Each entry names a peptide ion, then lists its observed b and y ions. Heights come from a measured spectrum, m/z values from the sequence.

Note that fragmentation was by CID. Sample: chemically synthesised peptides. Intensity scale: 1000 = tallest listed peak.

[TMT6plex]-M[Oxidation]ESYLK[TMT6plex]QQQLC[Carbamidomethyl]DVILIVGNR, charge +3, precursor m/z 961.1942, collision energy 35
mz 805.9343; y 200; assignment b9++,
mz 883.5724; y 600; assignment y8,
mz 942.4916; y 1000; assignment b11++,
mz 1000.0051; y 800; assignment b12++,
mz 1049.5393; y 200; assignment b13++,
mz 1106.0813; y 400; assignment b14++,
mz 1158.6300; y 200; assignment y10,
mz 1162.6234; y 400; assignment b15++,
mz 1188.6671; y 200; assignment y18++,
mz 1268.6996; y 200; assignment b17++,
mz 1271.7140; y 200; assignment y11,
mz 1354.7441; y 200; assignment b7

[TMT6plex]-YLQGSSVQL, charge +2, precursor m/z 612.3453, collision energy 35
mz 260.1605; y 231; assignment y2,
mz 359.2289; y 231; assignment y3,
mz 393.2336; y 154; assignment b1,
mz 446.2609; y 77; assignment y4,
mz 506.3176; y 77; assignment b2,
mz 533.2930; y 1000; assignment y5,
mz 590.3144; y 154; assignment y6,
mz 634.3762; y 77; assignment b3,
mz 778.4297; y 154; assignment b5,
mz 865.4617; y 231; assignment b6,
mz 964.5301; y 846; assignment b7

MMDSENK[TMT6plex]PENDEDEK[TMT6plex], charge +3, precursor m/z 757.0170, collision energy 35
mz 263.0883; y 20; assignment b2,
mz 375.1976; y 10; assignment y4++,
mz 376.2757; y 100; assignment y1,
mz 378.1152; y 60; assignment b3,
mz 465.1472; y 20; assignment b4,
mz 489.7325; y 20; assignment y6++,
mz 505.3183; y 160; assignment y2,
mz 533.2490; y 270; assignment b7++,
mz 581.7753; y 20; assignment b8++,
mz 594.1898; y 100; assignment b5,
mz 602.7802; y 1000; assignment y8++,
mz 620.3453; y 210; assignment y3,
mz 646.2966; y 70; assignment b9++,
mz 703.3181; y 150; assignment b10++,
mz 708.2327; y 60; assignment b6,
mz 749.3879; y 90; assignment y4,
mz 781.4091; y 200; assignment y9++,
mz 825.3528; y 70; assignment b12++,
mz 838.4306; y 330; assignment y10++,
mz 864.4148; y 120; assignment y5,
mz 882.8663; y 50; assignment b13++,
mz 902.9519; y 30; assignment y11++,
mz 946.4679; y 160; assignment y12++,
mz 947.3876; y 110; assignment b14++,
mz 978.4578; y 90; assignment y6,
mz 1003.9814; y 100; assignment y13++,
mz 1065.4906; y 330; assignment b7,
mz 1069.5016; y 40; assignment y14++,
mz 1107.5004; y 20; assignment y7,
mz 1204.5531; y 400; assignment y8

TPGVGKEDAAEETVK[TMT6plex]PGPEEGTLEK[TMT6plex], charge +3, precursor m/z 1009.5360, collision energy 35
mz 376.2757; y 80; assignment y1,
mz 505.3183; y 40; assignment y2,
mz 540.3140; y 20; assignment b6,
mz 566.3084; y 10; assignment y8++,
mz 618.4024; y 30; assignment y3,
mz 643.3455; y 120; assignment y10++,
mz 669.3566; y 40; assignment b7,
mz 692.8332; y 10; assignment b14++,
mz 719.4501; y 20; assignment y4,
mz 776.4716; y 120; assignment y5,
mz 784.3835; y 210; assignment b8,
mz 821.9744; y 190; assignment y11++,
mz 855.4207; y 40; assignment b9,
mz 871.5087; y 1000; assignment y12++,
mz 905.5141; y 90; assignment y6,
mz 919.9885; y 30; assignment b16++,
mz 922.0325; y 120; assignment y13++,
mz 926.4578; y 60; assignment b10,
mz 948.4992; y 90; assignment b17++,
mz 986.5538; y 70; assignment y14++,
mz 1051.0751; y 20; assignment y15++,
mz 1055.5004; y 80; assignment b11,
mz 1061.5469; y 50; assignment b19++,
mz 1086.5936; y 30; assignment y16++,
mz 1122.1122; y 220; assignment y17++,
mz 1126.0682; y 40; assignment b20++,
mz 1131.6095; y 80; assignment y8,
mz 1154.5790; y 20; assignment b21++,
mz 1179.6256; y 40; assignment y18++,
mz 1184.5430; y 80; assignment b12,
mz 1188.6310; y 80; assignment y9,
mz 1205.1028; y 10; assignment b22++,
mz 1244.1470; y 20; assignment y19++,
mz 1261.6448; y 20; assignment b23++,
mz 1285.6837; y 760; assignment y10,
mz 1308.1945; y 10; assignment y20++,
mz 1326.1661; y 90; assignment b24++,
mz 1384.6591; y 80; assignment b14,
mz 1386.2394; y 10; assignment y22++,
mz 1642.9417; y 30; assignment y11,
mz 1742.0100; y 70; assignment y12

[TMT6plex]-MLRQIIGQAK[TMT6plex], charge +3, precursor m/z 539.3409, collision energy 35
mz 315.7016; y 190; assignment b3++,
mz 361.2107; y 48; assignment b1,
mz 376.2757; y 428; assignment y1,
mz 379.7309; y 95; assignment b4++,
mz 436.2729; y 143; assignment b5++,
mz 447.3128; y 286; assignment y2,
mz 474.2948; y 95; assignment b2,
mz 492.8149; y 143; assignment b6++,
mz 493.8134; y 95; assignment y7++,
mz 521.3257; y 1000; assignment b7++,
mz 575.3714; y 95; assignment y3,
mz 585.3549; y 190; assignment b8++,
mz 620.8735; y 190; assignment b9++,
mz 628.4060; y 190; assignment y9++,
mz 630.3959; y 143; assignment b3,
mz 632.3929; y 524; assignment y4,
mz 745.4769; y 190; assignment y5,
mz 858.5610; y 48; assignment y6,
mz 986.6196; y 48; assignment y7

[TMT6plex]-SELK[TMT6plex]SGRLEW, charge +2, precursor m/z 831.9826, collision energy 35
mz 317.2022; y 20; assignment b1,
mz 446.2448; y 90; assignment b2,
mz 447.2238; y 20; assignment y3,
mz 502.3130; y 10; assignment b5++,
mz 530.8238; y 20; assignment b6++,
mz 552.8218; y 10; assignment y7++,
mz 559.3289; y 40; assignment b3,
mz 603.3250; y 60; assignment y4,
mz 608.8743; y 350; assignment b7++,
mz 660.3464; y 50; assignment y5,
mz 665.4164; y 140; assignment b8++,
mz 673.8851; y 40; assignment y9++,
mz 729.9377; y 1000; assignment b9++,
mz 747.3784; y 80; assignment y6,
mz 916.5868; y 70; assignment b4,
mz 1003.6188; y 20; assignment b5,
mz 1060.6403; y 30; assignment b6,
mz 1104.6364; y 50; assignment y7,
mz 1217.7203; y 90; assignment y8,
mz 1329.8254; y 10; assignment b8,
mz 1346.7629; y 20; assignment y9

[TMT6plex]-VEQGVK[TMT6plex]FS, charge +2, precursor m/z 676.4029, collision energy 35
mz 329.2386; y 250; assignment b1,
mz 447.7660; y 20; assignment y6++,
mz 458.2812; y 410; assignment b2,
mz 550.3474; y 990; assignment b6++,
mz 586.3398; y 210; assignment b3,
mz 610.3762; y 730; assignment y3,
mz 623.8817; y 1000; assignment b7++,
mz 643.3613; y 150; assignment b4,
mz 709.4446; y 60; assignment y4,
mz 742.4297; y 180; assignment b5,
mz 766.4661; y 290; assignment y5,
mz 894.5247; y 270; assignment y6,
mz 1023.5672; y 430; assignment y7

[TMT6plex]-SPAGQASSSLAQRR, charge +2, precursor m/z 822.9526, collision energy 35
mz 317.2022; y 354; assignment b1,
mz 331.2201; y 21; assignment y2,
mz 414.2550; y 42; assignment b2,
mz 452.7516; y 21; assignment y8++,
mz 485.2921; y 104; assignment b3,
mz 530.3157; y 21; assignment y4,
mz 542.3136; y 83; assignment b4,
mz 580.8102; y 42; assignment y11++,
mz 616.3287; y 42; assignment y12++,
mz 643.3998; y 104; assignment y5,
mz 664.8551; y 562; assignment y13++,
mz 670.3721; y 229; assignment b5,
mz 730.4318; y 208; assignment y6,
mz 735.8967; y 1000; assignment b13++,
mz 741.4092; y 167; assignment b6,
mz 828.4413; y 83; assignment b7,
mz 904.4959; y 42; assignment y8,
mz 915.4733; y 104; assignment b8,
mz 975.5330; y 62; assignment y9,
mz 1002.5054; y 83; assignment b9,
mz 1115.5895; y 104; assignment b10,
mz 1160.6130; y 42; assignment y11,
mz 1186.6266; y 146; assignment b11,
mz 1314.6851; y 146; assignment b12,
mz 1328.7029; y 83; assignment y13,
mz 1470.7863; y 833; assignment b13

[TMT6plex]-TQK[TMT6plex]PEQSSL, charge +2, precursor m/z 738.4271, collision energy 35
mz 331.2179; y 100; assignment b1,
mz 434.2245; y 30; assignment y4,
mz 457.2972; y 30; assignment b4++,
mz 459.2765; y 90; assignment b2,
mz 509.2925; y 10; assignment y7++,
mz 521.8185; y 1000; assignment b5++,
mz 573.3218; y 20; assignment y8++,
mz 585.8478; y 830; assignment b6++,
mz 629.3638; y 780; assignment b7++,
mz 660.3199; y 370; assignment y6,
mz 672.8798; y 530; assignment b8++,
mz 816.5344; y 490; assignment b3,
mz 1017.5778; y 180; assignment y7,
mz 1042.6298; y 80; assignment b5,
mz 1145.6364; y 110; assignment y8,
mz 1170.6884; y 30; assignment b6